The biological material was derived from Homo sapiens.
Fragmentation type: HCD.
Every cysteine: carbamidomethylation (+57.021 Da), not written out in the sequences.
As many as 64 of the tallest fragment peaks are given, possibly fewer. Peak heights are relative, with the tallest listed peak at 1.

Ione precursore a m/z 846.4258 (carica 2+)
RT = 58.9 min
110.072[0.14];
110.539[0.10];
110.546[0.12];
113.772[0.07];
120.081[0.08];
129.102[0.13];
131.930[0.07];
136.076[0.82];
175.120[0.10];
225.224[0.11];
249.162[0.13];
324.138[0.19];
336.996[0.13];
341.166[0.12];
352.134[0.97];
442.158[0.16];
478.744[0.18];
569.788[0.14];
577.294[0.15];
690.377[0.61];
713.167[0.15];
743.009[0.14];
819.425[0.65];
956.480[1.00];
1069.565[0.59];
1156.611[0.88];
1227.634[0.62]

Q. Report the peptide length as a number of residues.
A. Residue count: 15.

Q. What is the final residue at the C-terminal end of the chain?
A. Residue: arginine (R).

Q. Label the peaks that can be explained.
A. y1 +R 175.120, y5 577.294, y6 +L 690.377, y7 +E 819.425, y8 +H 956.480, y8(2+) 478.744, y9 +L 1069.565, y11 +AS 1227.634, b3 +MGY 352.134, a3 324.138, immonium H 110.072, immonium Y 136.076

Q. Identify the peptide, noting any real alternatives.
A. MGYIASLHELATTER
Conf.: 0.99
Could also be: nothing close

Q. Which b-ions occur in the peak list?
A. b3.